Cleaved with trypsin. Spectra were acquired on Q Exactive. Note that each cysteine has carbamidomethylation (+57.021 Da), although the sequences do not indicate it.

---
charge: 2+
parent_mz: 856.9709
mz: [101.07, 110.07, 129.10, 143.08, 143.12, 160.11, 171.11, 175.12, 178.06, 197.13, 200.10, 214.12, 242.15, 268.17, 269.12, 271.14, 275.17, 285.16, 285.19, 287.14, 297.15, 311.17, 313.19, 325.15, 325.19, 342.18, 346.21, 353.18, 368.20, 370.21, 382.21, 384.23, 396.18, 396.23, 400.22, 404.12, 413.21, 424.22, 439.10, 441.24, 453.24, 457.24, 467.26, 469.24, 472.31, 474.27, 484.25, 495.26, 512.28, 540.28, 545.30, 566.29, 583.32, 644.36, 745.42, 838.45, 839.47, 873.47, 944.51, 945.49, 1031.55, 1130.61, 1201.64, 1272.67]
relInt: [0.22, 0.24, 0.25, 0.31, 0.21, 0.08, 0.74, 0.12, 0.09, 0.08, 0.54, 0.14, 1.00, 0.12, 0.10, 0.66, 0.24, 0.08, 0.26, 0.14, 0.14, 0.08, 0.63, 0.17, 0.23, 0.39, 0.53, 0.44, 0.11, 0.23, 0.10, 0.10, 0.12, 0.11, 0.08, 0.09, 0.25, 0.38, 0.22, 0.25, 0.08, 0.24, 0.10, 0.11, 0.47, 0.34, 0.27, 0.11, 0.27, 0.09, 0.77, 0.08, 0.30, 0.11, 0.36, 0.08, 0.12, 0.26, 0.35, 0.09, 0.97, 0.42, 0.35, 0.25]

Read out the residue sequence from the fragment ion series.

The neutral mass calculated from the precursor m/z 856.9709 and charge 2+ is 1711.927 Da.

With water plus a proton (19.018) as the starting point, the y ladder from the C-terminus reads:
y ion 275.17: +256.15 = tentatively K + Q, order unknown
y ion 346.21: +71.04 = A
y ion 474.27: +128.06 = Q
y ion 545.30: +71.03 = A
y ion 644.36: +99.06 = V
y ion 745.42: +101.06 = T
y ion 873.47: +128.05 = Q
y ion 944.51: +71.04 = A
y ion 1031.55: +87.04 = S
y ion 1130.61: +99.06 = V
y ion 1201.64: +71.03 = A
y ion 1272.67: +71.03 = A
Last y ion to whole peptide (MH+): 440.26 = a stretch that the mass alone does not identify

The b series goes from the N-terminus, and its starting value is a proton (1.007):
b2 171.11: +170.10 = tentatively A + V, or G + L/I, order unknown
b3 242.15: +71.04 = A
b4 313.19: +71.04 = A
b5 441.24: +128.05 = Q
b6 512.28: +71.04 = A
b7 583.32: +71.04 = A

From these steps alone: (170.10 Da)AAQAAVSAQTVAQA(256.15 Da).

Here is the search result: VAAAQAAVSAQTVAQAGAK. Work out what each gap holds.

Gap 170.10 -> VA (170.106)
Gap 256.15 -> GAK (256.154)
Its calculated mass is 1711.922 Da, and the precursor gives 1711.927.

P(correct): 99%
Matched peaks:
  242.15 b(3)
  1031.55 y(11)
  545.30 y(6)
  171.11 b(2)
  271.14 internal AAQ
  313.19 b(4)
  200.10 internal AQ
  346.21 y(4)
  1130.61 y(12)
  424.22 b(5)-NH3
  745.42 y(8)
  1201.64 y(13)
  944.51 y(10)
  474.27 y(5)
  143.08 internal AA
  583.32 b(7)
  512.28 b(6)
  285.19 a(4)
  873.47 y(9)
  441.24 b(5)
  1272.67 y(14)
  129.10 y(1)-H2O
  275.17 y(3)
  457.24 y(5)-NH3
  370.21 internal QAAV
  101.07 imm(Q)
  143.12 a(2)
  287.14 internal SAQ
  214.12 internal AAA
  495.26 b(6)-NH3
  644.36 y(7)
  269.12 internal SAQ-H2O
  566.29 b(7)-NH3
  400.22 internal AQTV